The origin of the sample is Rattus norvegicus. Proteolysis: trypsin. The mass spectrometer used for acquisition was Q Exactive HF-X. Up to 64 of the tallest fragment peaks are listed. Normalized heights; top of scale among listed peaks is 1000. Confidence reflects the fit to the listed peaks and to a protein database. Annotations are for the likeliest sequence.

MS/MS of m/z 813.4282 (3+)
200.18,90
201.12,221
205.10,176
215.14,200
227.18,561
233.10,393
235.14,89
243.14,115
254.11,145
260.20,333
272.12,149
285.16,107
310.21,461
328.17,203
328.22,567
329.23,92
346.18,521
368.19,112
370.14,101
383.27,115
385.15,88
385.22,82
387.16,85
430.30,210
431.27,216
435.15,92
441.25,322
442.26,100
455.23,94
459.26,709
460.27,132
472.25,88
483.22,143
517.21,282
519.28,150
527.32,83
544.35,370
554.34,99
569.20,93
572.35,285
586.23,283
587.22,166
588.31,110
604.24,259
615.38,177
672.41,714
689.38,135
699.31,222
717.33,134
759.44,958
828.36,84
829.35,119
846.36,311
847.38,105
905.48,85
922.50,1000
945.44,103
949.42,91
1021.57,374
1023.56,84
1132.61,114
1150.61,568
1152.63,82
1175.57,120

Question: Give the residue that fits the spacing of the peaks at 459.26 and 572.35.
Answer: They sit 113.09 apart, and that matches leucine or isoleucine (L/I) (residue mass 113.08).

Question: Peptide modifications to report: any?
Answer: No modifications to list.

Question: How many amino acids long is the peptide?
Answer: Length: 23 residues.

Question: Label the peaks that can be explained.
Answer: y2 260.20, y4 430.30, y5 544.35, y6 615.38, y7 672.41, y8 759.44, y9 922.50, y10 1021.57, y11 1150.61, b3 328.22, b4 459.26, b5 572.35, b11 1175.57, y5-17 527.32, y9-17 905.48, y11-18 1132.61, b3-18 310.21, b4-18 441.25, b5-18 554.34, a4 431.27, internal IT 215.14, internal ITM-18 328.17, internal ITM 346.18, internal PSSMN 517.21, internal PSSMNS 604.24

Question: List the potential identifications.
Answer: IITMLPSSMNSIEVYSGANGILK (very strong)

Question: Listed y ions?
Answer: y2, y4, y5, y6, y7, y8, y9, y10 and y11.

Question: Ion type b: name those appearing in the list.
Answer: b3, b4, b5 and b11.